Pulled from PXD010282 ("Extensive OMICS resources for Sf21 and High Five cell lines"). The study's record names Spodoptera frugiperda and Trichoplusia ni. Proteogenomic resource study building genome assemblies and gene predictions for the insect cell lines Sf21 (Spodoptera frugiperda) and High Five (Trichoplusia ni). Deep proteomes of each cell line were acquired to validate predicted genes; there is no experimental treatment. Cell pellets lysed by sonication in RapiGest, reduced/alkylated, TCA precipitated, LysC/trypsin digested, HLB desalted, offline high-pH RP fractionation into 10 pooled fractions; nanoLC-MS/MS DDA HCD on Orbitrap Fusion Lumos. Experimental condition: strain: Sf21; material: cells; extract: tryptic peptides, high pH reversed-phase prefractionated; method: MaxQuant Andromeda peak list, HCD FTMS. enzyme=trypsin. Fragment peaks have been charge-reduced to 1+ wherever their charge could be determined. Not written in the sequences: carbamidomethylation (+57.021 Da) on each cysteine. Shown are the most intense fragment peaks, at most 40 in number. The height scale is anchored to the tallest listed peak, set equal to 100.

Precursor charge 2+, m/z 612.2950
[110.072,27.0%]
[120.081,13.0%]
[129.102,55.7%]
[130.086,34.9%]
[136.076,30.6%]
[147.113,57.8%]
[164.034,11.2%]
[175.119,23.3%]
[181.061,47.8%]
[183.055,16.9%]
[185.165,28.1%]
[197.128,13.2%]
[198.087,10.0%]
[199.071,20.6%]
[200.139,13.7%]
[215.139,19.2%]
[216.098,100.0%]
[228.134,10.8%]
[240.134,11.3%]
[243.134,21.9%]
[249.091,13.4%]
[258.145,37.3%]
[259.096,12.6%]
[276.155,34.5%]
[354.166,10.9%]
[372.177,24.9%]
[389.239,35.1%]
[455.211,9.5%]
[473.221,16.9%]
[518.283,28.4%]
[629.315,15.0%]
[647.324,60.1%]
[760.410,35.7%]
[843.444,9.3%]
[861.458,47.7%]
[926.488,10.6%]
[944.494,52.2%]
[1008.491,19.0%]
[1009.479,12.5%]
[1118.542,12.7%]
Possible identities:
* SQM(ox)TIEELEK, confident
Formula: C50H86N12O21S; Calculated monoisotopic mass: 1222.5751 Da; Precursor mass error: +0.3 ppm; Share of listed intensity explained: 74%; Cleavages seen: 8 of 9; Precursor neutral mass: 1222.575 Da
Peak annotations: y1 (147.113), y2 (276.155), y3 (389.239), y4 (518.283), y5 (647.324), y6 (760.410), y7 (861.458), y8 (1008.491), b2 (216.098), y1-H2O (129.102), y1-NH3 (130.086), y2-H2O (258.145), y5-H2O (629.315), y7-H2O (843.444), y8-CH4SO (944.494), y9-H2O (1118.542), b2-H2O (198.087), b2-NH3 (199.071), internal-TI-H2O (197.128), internal-TI (215.139), internal-IE (243.134), internal-M(ox)T (249.091), internal-IEE-H2O (354.166), internal-IEE (372.177), internal-TIEE (473.221)